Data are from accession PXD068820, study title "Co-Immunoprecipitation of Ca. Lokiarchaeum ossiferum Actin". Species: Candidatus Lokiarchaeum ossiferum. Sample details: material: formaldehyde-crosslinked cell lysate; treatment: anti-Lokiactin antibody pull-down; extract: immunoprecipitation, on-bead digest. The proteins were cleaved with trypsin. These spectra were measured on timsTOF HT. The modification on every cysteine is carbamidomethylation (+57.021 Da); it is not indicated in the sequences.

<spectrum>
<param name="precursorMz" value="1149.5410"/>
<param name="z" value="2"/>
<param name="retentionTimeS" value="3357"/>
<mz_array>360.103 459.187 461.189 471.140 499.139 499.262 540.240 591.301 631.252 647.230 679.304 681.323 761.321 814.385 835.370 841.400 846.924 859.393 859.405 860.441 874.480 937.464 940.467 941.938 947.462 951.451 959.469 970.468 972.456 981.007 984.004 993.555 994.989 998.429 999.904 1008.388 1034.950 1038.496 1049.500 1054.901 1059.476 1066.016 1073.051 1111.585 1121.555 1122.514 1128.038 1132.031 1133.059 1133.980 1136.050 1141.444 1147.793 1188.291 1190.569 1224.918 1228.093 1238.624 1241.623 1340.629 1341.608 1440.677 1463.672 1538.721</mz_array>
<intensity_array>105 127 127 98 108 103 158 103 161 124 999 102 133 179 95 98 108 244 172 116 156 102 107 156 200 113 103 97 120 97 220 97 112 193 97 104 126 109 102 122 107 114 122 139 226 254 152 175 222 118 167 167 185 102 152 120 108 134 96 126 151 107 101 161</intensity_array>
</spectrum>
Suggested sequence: SDDESLIVVYENVGVPYEDR, probability 0.90
Error: -1.1 ppm; Intensity explained: 22%; Backbone bonds with an ion: 6 of 19; Protein match: VCBS repeat-containing protein (NEF87_004126, A0ABY6HWT4); Protein's organism: Candidatus Lokiarchaeum; Residues whose order the peaks leave open: S1-I7, E11-V13, G14-V15, P16-R20
Fragment ions:
679.304	y5
1340.629	y11
1538.721	y13
859.405	b8
1121.555	b10
1463.672	b13
841.400	b8-H2O
940.467	b9-H2O
360.103	int DDE